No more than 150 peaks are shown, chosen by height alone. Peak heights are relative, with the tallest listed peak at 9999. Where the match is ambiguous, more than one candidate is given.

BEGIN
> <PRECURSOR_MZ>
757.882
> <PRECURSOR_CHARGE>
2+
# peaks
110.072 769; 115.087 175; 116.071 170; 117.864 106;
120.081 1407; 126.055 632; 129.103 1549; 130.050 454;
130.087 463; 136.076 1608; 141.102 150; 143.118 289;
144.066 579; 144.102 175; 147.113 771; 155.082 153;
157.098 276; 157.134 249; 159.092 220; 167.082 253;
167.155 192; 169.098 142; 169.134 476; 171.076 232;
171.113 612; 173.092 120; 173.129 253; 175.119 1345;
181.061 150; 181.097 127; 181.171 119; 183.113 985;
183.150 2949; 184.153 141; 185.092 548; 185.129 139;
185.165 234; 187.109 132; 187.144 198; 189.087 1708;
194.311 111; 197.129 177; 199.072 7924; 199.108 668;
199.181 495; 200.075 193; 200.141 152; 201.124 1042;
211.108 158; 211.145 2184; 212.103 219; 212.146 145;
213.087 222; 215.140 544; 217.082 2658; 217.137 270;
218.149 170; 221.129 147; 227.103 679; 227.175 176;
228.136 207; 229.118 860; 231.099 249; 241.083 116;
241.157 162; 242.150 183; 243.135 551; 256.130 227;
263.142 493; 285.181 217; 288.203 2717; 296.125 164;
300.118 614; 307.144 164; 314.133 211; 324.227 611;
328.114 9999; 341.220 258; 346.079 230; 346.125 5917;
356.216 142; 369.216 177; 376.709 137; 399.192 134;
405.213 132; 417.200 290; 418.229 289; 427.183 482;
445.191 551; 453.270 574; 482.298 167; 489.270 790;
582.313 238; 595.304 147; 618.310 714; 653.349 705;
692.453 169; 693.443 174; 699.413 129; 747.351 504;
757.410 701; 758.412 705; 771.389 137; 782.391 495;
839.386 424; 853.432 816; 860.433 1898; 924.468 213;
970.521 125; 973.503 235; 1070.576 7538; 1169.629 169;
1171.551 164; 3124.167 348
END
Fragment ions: 147.113: y1 +K; 218.149: y2 +A; 418.229: y4 +EA; 489.270: y5 +A; 618.310: y6 +E; 747.351: y7 +E; 860.433: y8 +L; 973.503: y9 +I; 1070.576: y10 +P; 1169.629: y11 +V; 217.082: b2 +DT; 346.125: b3 +E; 445.191: b4 +V; 129.103: y1-H2O; 130.087: y1-NH3; 200.141: y2-H2O; 201.124: y2-NH3; 199.072: b2-H2O; 328.114: b3-H2O; 427.183: b4-H2O; 189.087: a2; 417.200: a4; 169.134: internal VP-CO; 183.150: internal PI-CO; 197.129: internal VP; 199.181: internal IL-CO; 211.108: internal EV-H2O; 211.145: internal PI; 213.087: internal TE-H2O; 215.140: internal LE-CO; 227.175: internal IL; 229.118: internal EV; 231.099: internal TE; 243.135: internal LE; 324.227: internal PIL; 356.216: internal ILE; 453.270: internal PILE; 582.313: internal PILEE; 653.349: internal PILEEA; 184.153: internal PI-CO isotope; 200.075: b2-H2O isotope; 212.146: internal PI isotope
Candidate: DTEVPILEEAEAAK (confidence 99%)
Elemental formula: C65H107N15O26 | Matched intensity: 68% | Cleavages seen: 11 of 13 | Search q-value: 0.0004 | Protein match: Amidohydrolase-related domain-containing protein (SMACR_02181, A0A8S8ZTF0) | Observed mass: 1513.749 Da | Termini: one end was not made by the enzyme | Stretches of unproven order: D1-T2, E11-A12

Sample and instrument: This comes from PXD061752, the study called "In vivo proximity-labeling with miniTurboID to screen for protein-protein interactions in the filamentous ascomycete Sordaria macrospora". In terms of species, the sample is from Sordaria macrospora. Conditions of this sample: material: mycelium, biotin affinity-enriched proteins; medium: Biomalt maize medium. The enzyme used for digestion was trypsin. Data acquired on Q Exactive HF. The software merged each recognised isotope cluster into one peak at charge 1.